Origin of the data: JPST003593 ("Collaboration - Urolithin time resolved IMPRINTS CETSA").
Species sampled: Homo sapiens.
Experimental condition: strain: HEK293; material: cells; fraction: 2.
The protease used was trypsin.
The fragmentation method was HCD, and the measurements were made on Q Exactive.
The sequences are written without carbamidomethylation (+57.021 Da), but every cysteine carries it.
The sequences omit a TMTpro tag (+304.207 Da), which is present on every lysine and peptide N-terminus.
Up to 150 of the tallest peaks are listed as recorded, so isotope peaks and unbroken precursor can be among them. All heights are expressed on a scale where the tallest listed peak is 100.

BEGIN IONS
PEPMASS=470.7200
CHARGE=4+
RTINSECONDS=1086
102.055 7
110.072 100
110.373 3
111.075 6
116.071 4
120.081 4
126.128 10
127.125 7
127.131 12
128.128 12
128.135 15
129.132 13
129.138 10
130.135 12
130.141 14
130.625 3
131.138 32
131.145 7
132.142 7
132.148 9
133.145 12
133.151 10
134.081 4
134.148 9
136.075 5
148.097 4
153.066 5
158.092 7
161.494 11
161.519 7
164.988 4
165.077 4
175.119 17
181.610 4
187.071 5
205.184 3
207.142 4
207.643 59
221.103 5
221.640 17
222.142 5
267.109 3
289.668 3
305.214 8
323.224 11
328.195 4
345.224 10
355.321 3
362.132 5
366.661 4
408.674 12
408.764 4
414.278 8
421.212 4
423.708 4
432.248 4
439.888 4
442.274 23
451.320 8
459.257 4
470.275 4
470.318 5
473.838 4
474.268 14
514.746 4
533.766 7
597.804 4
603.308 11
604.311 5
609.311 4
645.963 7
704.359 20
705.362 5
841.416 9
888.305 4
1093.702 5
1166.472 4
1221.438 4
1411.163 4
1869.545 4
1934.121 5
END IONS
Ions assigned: 110.072 [imm(H)] | 131.138 [reporter ion] | 442.274 [b1] | 704.359 [y6] | 175.119 [y1] | 221.640 [b1^2+] | 128.135 [reporter ion] | 130.141 [reporter ion] | 474.268 [y4] | 129.132 [reporter ion] | 128.128 [reporter ion] | 133.145 [reporter ion] | 127.131 [reporter ion] | 130.135 [reporter ion] | 603.308 [y5] | 345.224 [y3] | 133.151 [reporter ion] | 129.138 [reporter ion] | 126.128 [reporter ion] | 841.416 [y7] | 134.148 [reporter ion] | 132.148 [reporter ion] | 305.214 [cleaved tag] | 414.278 [a1] | 158.092 [y1-NH3] | 131.145 [reporter ion] | 127.125 [reporter ion] | 132.142 [reporter ion] | 102.055 [imm(E)] | 111.075 [imm(H) M+1] | 187.071 [int EG] | 604.311 [y5 M+1] | 705.362 [y6 M+1] | 222.142 [b1^2+ M+1] | 328.195 [y3-NH3] | 421.212 [y7^2+] | 267.109 [int EH]
Leading candidate: HM[Oxidation]SSM[Oxidation]EHTEEGLR
Assignment confidence: 99%
Modifications: oxidation on M2 and oxidation on M5
Monoisotopic mass: 1878.8525 Da
Precursor error: -0.8 ppm
Share of listed intensity explained: 64%
Cleavages seen: 7 of 12
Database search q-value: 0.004
Precursor neutral mass: 1878.851 Da
Residues whose order the peaks leave open: M2-E6, G11-L12